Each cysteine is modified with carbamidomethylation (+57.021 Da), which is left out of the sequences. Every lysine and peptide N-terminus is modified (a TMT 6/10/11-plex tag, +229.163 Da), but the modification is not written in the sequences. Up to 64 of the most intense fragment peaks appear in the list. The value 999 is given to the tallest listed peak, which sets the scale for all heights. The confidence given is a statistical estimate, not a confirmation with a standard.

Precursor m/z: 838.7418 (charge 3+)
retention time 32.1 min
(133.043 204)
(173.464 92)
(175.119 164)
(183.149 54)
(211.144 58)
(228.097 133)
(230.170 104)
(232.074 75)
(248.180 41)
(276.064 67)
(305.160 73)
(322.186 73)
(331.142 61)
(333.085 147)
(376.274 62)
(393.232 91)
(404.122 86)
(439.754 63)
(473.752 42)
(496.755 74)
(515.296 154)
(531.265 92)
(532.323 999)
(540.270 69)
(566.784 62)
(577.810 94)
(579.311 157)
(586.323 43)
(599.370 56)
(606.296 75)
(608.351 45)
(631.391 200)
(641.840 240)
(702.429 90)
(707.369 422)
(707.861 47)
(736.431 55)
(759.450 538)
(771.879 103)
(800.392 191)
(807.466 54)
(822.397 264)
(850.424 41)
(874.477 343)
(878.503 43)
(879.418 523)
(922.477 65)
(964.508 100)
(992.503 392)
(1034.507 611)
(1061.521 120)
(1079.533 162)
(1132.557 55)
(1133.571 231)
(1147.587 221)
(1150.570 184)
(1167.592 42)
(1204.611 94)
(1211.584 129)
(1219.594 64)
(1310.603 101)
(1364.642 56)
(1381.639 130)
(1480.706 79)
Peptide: YWQN(+0.98)GISACAVCDGAVPIFR
Estimated confidence: very strong
Competing matches: none in contention
Mods: deamidation on N4 | Elemental formula: C109[13C]4H169N28[15N]O32S2 | From protein: thioredoxin-disulfide reductase (NADPH) (CTHT_0059240, G0SD78) | Residues: 495-514 | Species: Chaetomium thermophilum | Order not shown by the fragments: P17-I18
Fragment matches:
m/z 532.323: y4
m/z 1034.507: y9
m/z 759.450: y7
m/z 879.418: b5
m/z 707.369: b3
m/z 992.503: b6
m/z 874.477: y8
m/z 822.397: b4
m/z 1133.571: y10
m/z 133.043: imm(C(cam))
m/z 631.391: y5
m/z 1150.570: b8
m/z 175.119: y1
m/z 1079.533: b7
m/z 579.311: b2
m/z 515.296: y4-NH3
m/z 333.085: internal CDG
m/z 1381.639: b10
m/z 1061.521: b7-H2O
m/z 230.170: intact tag
m/z 1310.603: b9
m/z 964.508: a6
m/z 1204.611: y11
m/z 393.232: b1
m/z 702.429: y6
m/z 404.122: internal CDGA
m/z 1480.706: b11
m/z 232.074: internal AC
m/z 305.160: y2-NH3
m/z 322.186: y2
m/z 276.064: internal CD
m/z 331.142: internal CAV
m/z 211.144: internal PI
m/z 1364.642: y12
m/z 1132.557: b8-H2O
m/z 183.149: internal PI-CO

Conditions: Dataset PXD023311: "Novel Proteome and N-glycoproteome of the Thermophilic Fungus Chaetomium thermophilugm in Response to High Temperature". Material from Thermochaetoides thermophila was analysed. Conditions of this sample: strain: CGMCC 3.17990; material: mycelium; medium: CCM medium; time: 3 days growth; temperature: 30, 50 and 55 °C mixed in one TMT set; fraction: 10. Digestion protease: trypsin. For these measurements the instrument was Q Exactive Plus and fragmentation was done by HCD.